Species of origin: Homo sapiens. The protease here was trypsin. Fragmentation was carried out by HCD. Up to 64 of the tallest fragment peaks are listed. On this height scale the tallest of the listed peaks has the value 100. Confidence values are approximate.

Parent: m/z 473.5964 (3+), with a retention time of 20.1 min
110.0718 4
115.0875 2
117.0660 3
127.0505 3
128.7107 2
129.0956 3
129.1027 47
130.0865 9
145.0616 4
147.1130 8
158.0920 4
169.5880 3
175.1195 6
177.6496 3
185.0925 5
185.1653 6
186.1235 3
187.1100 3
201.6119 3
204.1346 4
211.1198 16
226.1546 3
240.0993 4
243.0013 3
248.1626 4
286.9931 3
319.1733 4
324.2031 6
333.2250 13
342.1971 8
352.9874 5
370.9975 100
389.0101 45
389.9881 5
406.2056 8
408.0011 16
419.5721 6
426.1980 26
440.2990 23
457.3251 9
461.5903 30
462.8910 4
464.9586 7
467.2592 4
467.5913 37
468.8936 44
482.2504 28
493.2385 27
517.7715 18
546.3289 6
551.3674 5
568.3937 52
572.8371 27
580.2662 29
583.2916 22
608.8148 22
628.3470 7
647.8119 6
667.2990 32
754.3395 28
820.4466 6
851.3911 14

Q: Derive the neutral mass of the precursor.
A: M = (m/z − 1.00728) × 3 = 1417.767 Da.

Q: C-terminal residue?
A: Arginine (R)

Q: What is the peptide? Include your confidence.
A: ARLVKPSSSSSGSR
P(correct): 99%
Other candidates: none in contention

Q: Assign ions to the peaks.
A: 175.1195 -> y1 | 319.1733 -> y3 | 406.2056 -> y4 | 493.2385 -> y5 | 580.2662 -> y6 | 667.2990 -> y7 | 754.3395 -> y8 | 851.3911 -> y9 | 426.1980 -> y9(2+) | 440.2990 -> b4 | 568.3937 -> b5 | 333.2250 -> b6(2+) | 158.0920 -> y1-NH3 | 211.1198 -> b2-NH3 | 324.2031 -> b3-NH3 | 551.3674 -> b5-NH3 | 467.5913 -> precursor-H2O(3+)

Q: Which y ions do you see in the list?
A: y1, y3, y4, y5, y6, y7, y8 and y9.

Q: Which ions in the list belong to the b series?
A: b4, b5 and b6.

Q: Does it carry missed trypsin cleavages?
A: 1; cleavage was missed after R2.